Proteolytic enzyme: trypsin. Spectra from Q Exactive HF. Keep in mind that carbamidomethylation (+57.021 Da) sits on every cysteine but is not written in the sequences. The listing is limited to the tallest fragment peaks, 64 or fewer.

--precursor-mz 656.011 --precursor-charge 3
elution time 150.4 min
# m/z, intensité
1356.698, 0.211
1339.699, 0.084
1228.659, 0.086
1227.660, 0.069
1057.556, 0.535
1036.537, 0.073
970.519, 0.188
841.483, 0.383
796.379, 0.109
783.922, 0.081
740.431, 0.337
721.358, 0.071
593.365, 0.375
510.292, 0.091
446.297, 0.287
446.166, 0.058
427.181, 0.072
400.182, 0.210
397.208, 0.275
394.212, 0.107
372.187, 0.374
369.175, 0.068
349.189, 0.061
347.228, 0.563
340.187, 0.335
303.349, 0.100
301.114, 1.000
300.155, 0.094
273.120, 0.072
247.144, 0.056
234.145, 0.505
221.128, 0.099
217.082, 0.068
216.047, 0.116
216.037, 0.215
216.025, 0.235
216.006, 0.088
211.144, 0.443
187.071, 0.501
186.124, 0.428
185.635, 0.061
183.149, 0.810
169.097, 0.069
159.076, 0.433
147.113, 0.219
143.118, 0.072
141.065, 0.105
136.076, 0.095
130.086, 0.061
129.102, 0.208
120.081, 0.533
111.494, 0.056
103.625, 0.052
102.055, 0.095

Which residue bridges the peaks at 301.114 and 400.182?
The separation is 99.068, consistent with valine (V) at residue mass 99.068.

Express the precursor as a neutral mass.
From (m/z − 1.00728) × 3 we get 1965.011 Da.

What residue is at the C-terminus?
Lysine, symbol K.

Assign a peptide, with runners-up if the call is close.
GENVPIEGLSETFFVLSK
ID confidence: near certain

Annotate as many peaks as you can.
b3 (301.114), internal-PI-CO (183.149), y3 (347.228), y9 (1057.556), Imm-F (120.081), y2 (234.145), b2 (187.071), internal-PI (211.144), a2 (159.076), y7 (841.483), y5 (593.365), a4 (372.187), y6 (740.431), internal-PIE (340.187), y4 (446.297), internal-PIEG (397.208), y1 (147.113), y12 (1356.698), b4 (400.182), y1-H2O (129.102), y8 (970.519), b8 (796.379), internal-FFV (394.212), Imm-E (102.055), internal-IEG (300.155), internal-PIEGL (510.292), y11 M+1 (1228.659), y14²⁺ (783.922), a3 (273.120), b7-H2O (721.358), y11 (1227.660), internal-SE (217.082), y1-NH3 (130.086), internal-FV (247.144)

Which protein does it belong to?
DNA-directed RNA polymerase subunit beta (rpoB, B9L7J6, Nautilia profundicola), residues 1341 to 1358.

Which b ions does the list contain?
b2, b3, b4 and b8.